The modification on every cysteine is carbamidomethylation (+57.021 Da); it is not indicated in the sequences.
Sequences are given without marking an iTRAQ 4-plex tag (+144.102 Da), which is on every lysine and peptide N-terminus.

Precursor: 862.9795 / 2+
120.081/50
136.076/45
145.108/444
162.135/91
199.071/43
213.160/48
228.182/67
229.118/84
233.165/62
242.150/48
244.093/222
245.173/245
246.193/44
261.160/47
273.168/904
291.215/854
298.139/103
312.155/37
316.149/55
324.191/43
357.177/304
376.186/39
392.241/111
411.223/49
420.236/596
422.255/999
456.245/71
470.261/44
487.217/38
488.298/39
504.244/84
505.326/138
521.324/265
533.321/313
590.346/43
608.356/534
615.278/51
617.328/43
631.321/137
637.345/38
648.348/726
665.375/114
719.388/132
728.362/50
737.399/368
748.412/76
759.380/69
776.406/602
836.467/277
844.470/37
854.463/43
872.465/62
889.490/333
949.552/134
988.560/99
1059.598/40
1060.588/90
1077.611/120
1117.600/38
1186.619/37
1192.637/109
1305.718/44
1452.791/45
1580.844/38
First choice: QFIDQLVESVMK, probability 99%
Calculated mass: 1723.9422 Da; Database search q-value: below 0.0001; Observed mass: 1723.944 Da; Order taken from the database: none
Fragment annotation: immonium F 120.081; cleaved tag 145.108; int. LV 213.160; int. ID 229.118; int. FI-CO 233.165; int. QL 242.150; int. DQ 244.093; a1 245.173; int. FI 261.160; b1 273.168; y1 291.215; int. VES-H2O 298.139; int. VES 316.149; int. IDQ 357.177; int. FID 376.186; a2 392.241; b2 420.236; y2 422.255; int. DQLV 456.245; int. IDQL 470.261; int. FIDQ 504.244; a3 505.326; y3 521.324; b3 533.321; y4-H2O 590.346; y4 608.356; b4-NH3 631.321; b4 648.348; y5-H2O 719.388; y5 737.399; a5 748.412; b5-NH3 759.380; b5 776.406; y6 836.467; p-NH3^2+ 854.463; b6-NH3 872.465; b6 889.490; y7 949.552; b7 988.560; y8-H2O 1059.598; y8-NH3 1060.588; y8 1077.611; b8 1117.600; b9-H2O 1186.619; y9 1192.637; y10 1305.718; y11 1452.791

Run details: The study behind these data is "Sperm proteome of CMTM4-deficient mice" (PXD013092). The sample was taken from Mus musculus. Sample conditions: material: sperm; itraq mix: Cmtm4 knockout and wild type. The proteins were cleaved with trypsin. Source instrument: Q Exactive.